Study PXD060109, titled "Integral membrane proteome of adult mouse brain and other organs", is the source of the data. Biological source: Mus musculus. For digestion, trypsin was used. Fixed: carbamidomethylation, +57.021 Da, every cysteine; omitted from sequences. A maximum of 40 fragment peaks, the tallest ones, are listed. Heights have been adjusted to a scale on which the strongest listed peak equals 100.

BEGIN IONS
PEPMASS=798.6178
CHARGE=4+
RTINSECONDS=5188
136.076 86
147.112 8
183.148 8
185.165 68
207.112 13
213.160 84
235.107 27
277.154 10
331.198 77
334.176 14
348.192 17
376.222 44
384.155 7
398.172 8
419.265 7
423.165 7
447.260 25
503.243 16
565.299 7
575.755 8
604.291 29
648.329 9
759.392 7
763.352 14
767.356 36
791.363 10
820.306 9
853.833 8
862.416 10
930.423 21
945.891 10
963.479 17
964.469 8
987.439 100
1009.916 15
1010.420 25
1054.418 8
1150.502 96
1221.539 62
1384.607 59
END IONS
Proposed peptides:
* GDEHHYQCQVEHEGLAQPLTVDLDSSAR (0.90)
Modifications: only the fixed ones | Calculated mass: 3190.4374 Da | Precursor error: +1.5 ppm | Backbone bonds with an ion: 7 of 27 | Organism: Mus musculus | Observed mass: 3190.442 Da
Ion assignments: immonium Y at 136.08 | b17++ M+1 at 1010.42 | y9 at 963.48 | b17++ at 1009.92 | y7 at 763.35 | b16++ at 945.89 | y8 at 862.42 | y6 at 648.33 | b14++ at 853.83
Further peaks fit a co-eluting peptide: VLYAYGYYTGDPSK, 2+, precursor 798.88. Ions: y1 at 147.11 | b2 at 213.16 | y3 at 331.20 | b3 at 376.22 | b4 at 447.26 | y5 at 503.24 | y6 at 604.29 | y7 at 767.36 | y9 at 987.44 | y10 at 1150.50 | y11 at 1221.54 | y12 at 1384.61